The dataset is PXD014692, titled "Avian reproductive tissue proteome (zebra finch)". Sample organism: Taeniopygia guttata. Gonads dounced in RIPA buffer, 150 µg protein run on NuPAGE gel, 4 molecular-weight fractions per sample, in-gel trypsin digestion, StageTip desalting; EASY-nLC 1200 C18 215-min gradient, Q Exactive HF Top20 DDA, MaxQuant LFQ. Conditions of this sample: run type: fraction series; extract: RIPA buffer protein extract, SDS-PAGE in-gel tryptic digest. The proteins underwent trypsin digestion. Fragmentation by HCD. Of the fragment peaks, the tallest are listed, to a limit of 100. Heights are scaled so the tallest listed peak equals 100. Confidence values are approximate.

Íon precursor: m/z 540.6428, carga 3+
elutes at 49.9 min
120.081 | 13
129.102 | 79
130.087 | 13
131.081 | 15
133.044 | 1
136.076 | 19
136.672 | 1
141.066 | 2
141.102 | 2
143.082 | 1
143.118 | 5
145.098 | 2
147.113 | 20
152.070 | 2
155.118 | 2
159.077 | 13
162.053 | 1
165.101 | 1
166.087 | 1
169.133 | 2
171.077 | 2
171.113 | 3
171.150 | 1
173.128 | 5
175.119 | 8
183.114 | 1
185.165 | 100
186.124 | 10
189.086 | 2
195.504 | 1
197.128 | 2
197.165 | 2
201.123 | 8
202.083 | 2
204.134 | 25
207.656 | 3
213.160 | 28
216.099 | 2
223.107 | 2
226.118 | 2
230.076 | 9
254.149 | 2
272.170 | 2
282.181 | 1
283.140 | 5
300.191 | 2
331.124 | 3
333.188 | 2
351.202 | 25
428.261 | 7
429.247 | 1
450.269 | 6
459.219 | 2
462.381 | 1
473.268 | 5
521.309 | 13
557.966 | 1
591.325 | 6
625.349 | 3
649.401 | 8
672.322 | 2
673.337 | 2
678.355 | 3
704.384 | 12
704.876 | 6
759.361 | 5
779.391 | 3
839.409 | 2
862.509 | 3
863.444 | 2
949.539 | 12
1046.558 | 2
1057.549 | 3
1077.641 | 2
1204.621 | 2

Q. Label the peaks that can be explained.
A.
147.113	y1
204.134	y2
351.202	y3
450.269	y4
521.309	y5
649.401	y6
862.509	y8
949.539	y9
1077.641	y10
625.349	y12(2+)
704.384	y14(2+)
213.160	b2
300.191	b3
129.102	y1-18
130.087	y1-17
186.124	y2-18
282.181	b3-18
185.165	a2
131.081	SA-28 internal
141.066	SA-18 internal
143.118	AV-28 internal
159.077	SA internal
171.113	AV internal
173.128	LS-28 internal
183.114	LS-18 internal
201.123	LS internal
202.083	SN internal
216.099	SAG internal
331.124	SAGD internal
429.247	KSNV internal
120.081	immonium F

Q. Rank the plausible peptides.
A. {"VLSAGDKSNVKAVFGK": "confident"}

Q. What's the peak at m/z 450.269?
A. m/z 450.269: y4, the last 4 residues (VFGK), charge 1+.

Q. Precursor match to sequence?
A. m/z (calc) = 540.6420; error = +1.4 ppm.

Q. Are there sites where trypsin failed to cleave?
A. 2 left uncut: after K7 and K11.